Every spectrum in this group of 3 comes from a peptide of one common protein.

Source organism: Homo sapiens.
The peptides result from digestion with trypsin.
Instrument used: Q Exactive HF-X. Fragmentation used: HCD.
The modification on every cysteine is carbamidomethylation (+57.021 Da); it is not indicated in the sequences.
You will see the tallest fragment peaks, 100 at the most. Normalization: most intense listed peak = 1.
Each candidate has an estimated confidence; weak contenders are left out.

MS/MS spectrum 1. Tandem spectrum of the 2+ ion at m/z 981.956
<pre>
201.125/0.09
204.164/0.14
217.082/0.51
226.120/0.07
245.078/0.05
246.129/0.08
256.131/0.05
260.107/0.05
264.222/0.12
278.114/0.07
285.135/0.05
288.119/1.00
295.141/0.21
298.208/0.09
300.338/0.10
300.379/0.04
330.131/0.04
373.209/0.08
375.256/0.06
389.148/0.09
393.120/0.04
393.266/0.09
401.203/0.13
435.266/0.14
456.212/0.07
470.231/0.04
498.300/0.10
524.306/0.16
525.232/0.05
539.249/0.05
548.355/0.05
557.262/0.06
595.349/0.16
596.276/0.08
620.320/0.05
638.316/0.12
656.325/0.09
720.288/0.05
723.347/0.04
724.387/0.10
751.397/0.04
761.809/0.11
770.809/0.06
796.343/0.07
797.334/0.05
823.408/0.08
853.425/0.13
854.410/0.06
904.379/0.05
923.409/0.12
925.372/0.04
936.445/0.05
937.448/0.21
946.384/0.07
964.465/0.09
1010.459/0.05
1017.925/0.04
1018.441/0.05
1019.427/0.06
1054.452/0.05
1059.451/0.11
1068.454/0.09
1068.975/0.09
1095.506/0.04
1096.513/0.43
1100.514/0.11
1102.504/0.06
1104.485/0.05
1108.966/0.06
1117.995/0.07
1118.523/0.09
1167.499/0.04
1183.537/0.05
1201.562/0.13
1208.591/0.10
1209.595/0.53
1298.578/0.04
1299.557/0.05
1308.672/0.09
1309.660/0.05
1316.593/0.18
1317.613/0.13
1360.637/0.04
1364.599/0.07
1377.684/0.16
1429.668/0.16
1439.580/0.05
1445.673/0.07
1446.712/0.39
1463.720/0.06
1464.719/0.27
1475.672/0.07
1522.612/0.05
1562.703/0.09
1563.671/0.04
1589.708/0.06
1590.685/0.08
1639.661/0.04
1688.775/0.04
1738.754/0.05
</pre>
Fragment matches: 264.222 (y2 +IK(+4)), 393.266 (y3 +E), 524.306 (y4 +M), 595.349 (y5 +A), 724.387 (y6 +E), 853.425 (y7 +E), 1096.513 (y9 +DQ), 1209.595 (y10 +L), 1308.672 (y11 +V), 1475.672 (y12 +S(ph)), 1562.703 (y13 +S), 217.082 (b2 +SE), 288.119 (b3 +A), 401.203 (b4 +L), 1439.580 (b13), 375.256 (y3-18), 964.465 (y8-17), 1377.684 (y12-98), 1464.719 (y13-98), 470.231 (b5-18), 557.262 (b6-98), 656.325 (b7-98), 373.209 (a4), 201.125 (internal LS), 330.131 (internal EEA)
Hits:
1) SEALSS(ph)VLDQEEAMEIK(+4) - 90%
2) SEALS(ph)SVLDQEEAMEIK(+4) - 10%

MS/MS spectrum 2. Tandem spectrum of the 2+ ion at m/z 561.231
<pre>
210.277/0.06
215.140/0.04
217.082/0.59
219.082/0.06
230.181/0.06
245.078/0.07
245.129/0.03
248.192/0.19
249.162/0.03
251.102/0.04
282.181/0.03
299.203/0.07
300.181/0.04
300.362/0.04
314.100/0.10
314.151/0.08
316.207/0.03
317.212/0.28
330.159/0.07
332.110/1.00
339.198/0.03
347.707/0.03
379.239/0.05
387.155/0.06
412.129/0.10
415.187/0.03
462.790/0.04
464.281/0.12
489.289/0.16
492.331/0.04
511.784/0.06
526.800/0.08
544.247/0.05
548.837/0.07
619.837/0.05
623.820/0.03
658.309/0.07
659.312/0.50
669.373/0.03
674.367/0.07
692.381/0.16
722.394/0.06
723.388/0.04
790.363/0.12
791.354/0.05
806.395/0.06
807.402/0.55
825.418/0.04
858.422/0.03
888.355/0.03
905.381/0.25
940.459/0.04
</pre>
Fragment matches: 248.192 (y2 +PK(+4)), 415.187 (y3 +S(ph)), 659.312 (y5 +PF), 330.159 (y5^2), 905.381 (y7 +DM), 217.082 (b2 +SE), 332.110 (b3 +D), 230.181 (y2-18), 317.212 (y3-98), 464.281 (y4-98), 544.247 (y4-18), 692.381 (y6-98), 807.402 (y7-98), 888.355 (y7-17), 314.100 (b3-18), 245.078 (internal ED), 245.129 (internal PF), 412.129 (internal PFS(ph))
Hits:
1) SEDMPFS(ph)PK(+4) - 99%

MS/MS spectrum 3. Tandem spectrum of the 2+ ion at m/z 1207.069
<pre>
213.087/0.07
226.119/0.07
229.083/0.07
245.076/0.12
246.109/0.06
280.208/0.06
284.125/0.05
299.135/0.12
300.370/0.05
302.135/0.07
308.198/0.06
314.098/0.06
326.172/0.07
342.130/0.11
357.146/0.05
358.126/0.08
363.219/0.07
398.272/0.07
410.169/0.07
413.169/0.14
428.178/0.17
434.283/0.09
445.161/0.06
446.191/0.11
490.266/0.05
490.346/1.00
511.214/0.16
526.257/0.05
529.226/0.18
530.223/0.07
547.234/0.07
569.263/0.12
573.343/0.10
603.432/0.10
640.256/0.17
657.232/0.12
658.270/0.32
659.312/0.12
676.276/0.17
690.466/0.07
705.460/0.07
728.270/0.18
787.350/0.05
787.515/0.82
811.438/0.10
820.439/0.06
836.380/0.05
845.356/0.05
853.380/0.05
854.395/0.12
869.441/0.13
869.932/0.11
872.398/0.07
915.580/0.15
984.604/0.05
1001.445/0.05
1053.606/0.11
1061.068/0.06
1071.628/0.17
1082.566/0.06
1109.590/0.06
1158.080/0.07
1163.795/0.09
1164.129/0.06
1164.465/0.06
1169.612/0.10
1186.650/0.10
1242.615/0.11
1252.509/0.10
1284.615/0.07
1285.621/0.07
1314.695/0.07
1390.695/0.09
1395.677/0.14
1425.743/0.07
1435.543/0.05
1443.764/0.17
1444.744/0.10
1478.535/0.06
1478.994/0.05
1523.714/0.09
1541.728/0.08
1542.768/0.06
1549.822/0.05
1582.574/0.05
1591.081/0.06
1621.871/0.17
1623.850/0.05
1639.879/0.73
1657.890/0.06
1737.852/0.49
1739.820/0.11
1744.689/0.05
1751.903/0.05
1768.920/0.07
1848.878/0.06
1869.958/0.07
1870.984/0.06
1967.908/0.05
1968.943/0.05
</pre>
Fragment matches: 280.208 (y2 +VR(+6)), 490.346 (y4 +PL), 603.432 (y5 +L), 690.466 (y6 +S), 787.515 (y7 +P), 915.580 (y8 +Q), 1082.566 (y9 +S(ph)), 1169.612 (y10 +S), 1284.615 (y11 +D), 1541.728 (y13 +EQ), 1737.852 (y15 +PV), 869.441 (y15^2), 1967.908 (y17 +TE), 246.109 (b3 +SGT), 446.191 (b5 +AE), 547.234 (b6 +T), 676.276 (b7 +E), 872.398 (b9 +PV), 1001.445 (b10 +E), 984.604 (y9-98), 1071.628 (y10-98), 1186.650 (y11-98), 1314.695 (y12-98), 1395.677 (y12-17), 1443.764 (y13-98), 1523.714 (y13-18), 1639.879 (y15-98), 820.439 (y15-98^2), 1768.920 (y16-98), 1848.878 (y16-18), 1869.958 (y17-98), 299.135 (b4-18), 428.178 (b5-18), 529.226 (b6-18), 658.270 (b7-18), 854.395 (b9-18), 1158.080 (p-98^2), 226.119 (internal QP), 284.125 (internal TAE-18), 302.135 (internal TAE), 326.172 (internal EPV), 1285.621 (y11 13C)
Hits:
1) SGTAETEPVEQDSS(ph)QPSLPLVR(+6) - 95%
2) SGTAETEPVEQDS(ph)SQPSLPLVR(+6) - 5%

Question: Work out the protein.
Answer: TP53-binding protein 1 (TP53BP1, Q12888).